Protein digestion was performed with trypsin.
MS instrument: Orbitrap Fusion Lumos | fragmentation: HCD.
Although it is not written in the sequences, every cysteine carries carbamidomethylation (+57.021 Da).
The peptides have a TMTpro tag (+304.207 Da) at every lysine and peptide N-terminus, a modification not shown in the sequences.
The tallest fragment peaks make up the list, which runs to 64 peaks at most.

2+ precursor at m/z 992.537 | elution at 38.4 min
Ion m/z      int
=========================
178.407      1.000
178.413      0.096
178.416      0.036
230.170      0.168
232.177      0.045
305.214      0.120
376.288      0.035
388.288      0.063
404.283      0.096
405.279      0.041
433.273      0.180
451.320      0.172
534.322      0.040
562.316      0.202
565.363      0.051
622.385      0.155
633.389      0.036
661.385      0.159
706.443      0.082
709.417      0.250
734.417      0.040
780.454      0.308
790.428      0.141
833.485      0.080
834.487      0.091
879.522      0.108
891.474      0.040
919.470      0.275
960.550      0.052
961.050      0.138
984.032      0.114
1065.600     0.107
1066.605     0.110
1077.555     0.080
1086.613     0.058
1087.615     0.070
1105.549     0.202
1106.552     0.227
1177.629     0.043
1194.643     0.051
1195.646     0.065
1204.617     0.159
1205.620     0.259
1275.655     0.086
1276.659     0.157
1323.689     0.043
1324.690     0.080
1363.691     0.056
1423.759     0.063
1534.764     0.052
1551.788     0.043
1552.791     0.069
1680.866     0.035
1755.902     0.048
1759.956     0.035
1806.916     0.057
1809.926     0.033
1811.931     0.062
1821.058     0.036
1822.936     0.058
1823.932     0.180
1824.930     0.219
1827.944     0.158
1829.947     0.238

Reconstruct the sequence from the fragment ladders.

The precursor ion (m/z 992.537, charge 2+) has a neutral mass of 1983.059 Da.

Beginning at water plus a proton (19.018), read the y ions from the C-terminus:
y1 451.320: +432.302 = K(+304.21)
y2 565.363: +114.043 = N
y3 622.385: +57.022 = G
y4 709.417: +87.032 = S
y5 780.454: +71.037 = A
y6 879.522: +99.068 = V
y7 1065.600: +186.078 = W
y8 1194.643: +129.043 = E
y9 1323.689: +129.046 = E
y11 1551.788: +228.099 = a gap (could be D + L/I, or E + V, or M + P, or N + N, in either order)
Difference between MH+ and the last y ion: 432.28 = Q with the terminal +304.21

The b-ion series, read from the N-terminus, with a start of 1.007 (one proton):
b1 433.273: +432.266 = Q with the terminal +304.21
b2 562.316: +129.043 = E
b3 661.385: +99.069 = V
b4 790.428: +129.043 = E
b5 919.470: +129.042 = E
b6 1105.549: +186.079 = W
b7 1204.617: +99.068 = V
b8 1275.655: +71.038 = A

Peptide matched to the spectrum: QEVEEWVASGNK, computed mass 1983.056 Da.

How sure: confident, 99%
Fragment matches: 780.454 = y5 | 919.470 = b5 | 709.417 = y4 | 1106.552 = b6 iso1 | 1105.549 = b6 | 562.316 = b2 | 433.273 = b1 | 451.320 = y1 | 661.385 = b3 | 1204.617 = b7 | 622.385 = y3 | 790.428 = b4 | 305.214 = cleaved tag | 984.032 = precursor-17(2+) | 1066.605 = y7 iso1 | 879.522 = y6 | 1065.600 = y7 | 1275.655 = b8 | 1077.555 = a6 | 1552.791 = y11 iso1 | 1195.646 = y8 iso1 | 1534.764 = y11-17 | 565.363 = y2 | 1194.643 = y8 | 1323.689 = y9 | 1551.788 = y11 | 405.279 = a1 | 891.474 = a5 | 534.322 = a2 | 633.389 = a3